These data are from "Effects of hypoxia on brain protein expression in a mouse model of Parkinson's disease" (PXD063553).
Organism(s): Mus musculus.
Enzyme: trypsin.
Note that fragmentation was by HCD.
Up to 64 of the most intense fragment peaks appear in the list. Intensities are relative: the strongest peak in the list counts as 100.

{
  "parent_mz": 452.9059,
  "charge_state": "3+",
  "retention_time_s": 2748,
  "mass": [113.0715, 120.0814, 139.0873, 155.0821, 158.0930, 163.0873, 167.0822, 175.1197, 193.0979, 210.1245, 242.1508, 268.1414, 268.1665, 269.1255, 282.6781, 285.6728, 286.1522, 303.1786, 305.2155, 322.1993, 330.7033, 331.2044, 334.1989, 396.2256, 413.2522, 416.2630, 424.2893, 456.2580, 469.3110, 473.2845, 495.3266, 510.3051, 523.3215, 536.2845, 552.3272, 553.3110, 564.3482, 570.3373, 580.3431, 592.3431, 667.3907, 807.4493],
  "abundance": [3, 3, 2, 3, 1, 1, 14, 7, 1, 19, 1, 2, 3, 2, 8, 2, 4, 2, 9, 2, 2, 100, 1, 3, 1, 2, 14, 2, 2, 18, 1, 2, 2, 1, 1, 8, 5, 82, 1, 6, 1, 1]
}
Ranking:
1. [TMTpro]-FAS[Phospho]PPGLQR (confidence 99%)
PTMs: a TMTpro tag on the N-terminus and phosphorylation on S3; Calculated monoisotopic mass: 1355.6923 Da; Precursor error: +2.6 ppm; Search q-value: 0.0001; Protein: Erythrocyte membrane protein band 4.1 like 1 (Epb41l1, E9PV14); Position in protein: 1226-1234; Species: Mus musculus; Measured neutral mass: 1355.696 Da
Fragment matches: y5 (570.34), y4 (473.28), a1 (424.29), tag ion (305.22), y5-17 (553.31), y1 (175.12), b3-98 (592.34), y2-17 (286.15), int. PGLQ (396.23), int. PGL (268.17), F immonium (120.08), int. PG (155.08), b2 (523.32), y3 (416.26), y2 (303.18), y5^2+ (285.67), y4-17 (456.26), y8-98 (807.45), a2 (495.33), y6 (667.39), y6^2+ (334.20), int. LQ (242.15), y1-17 (158.09)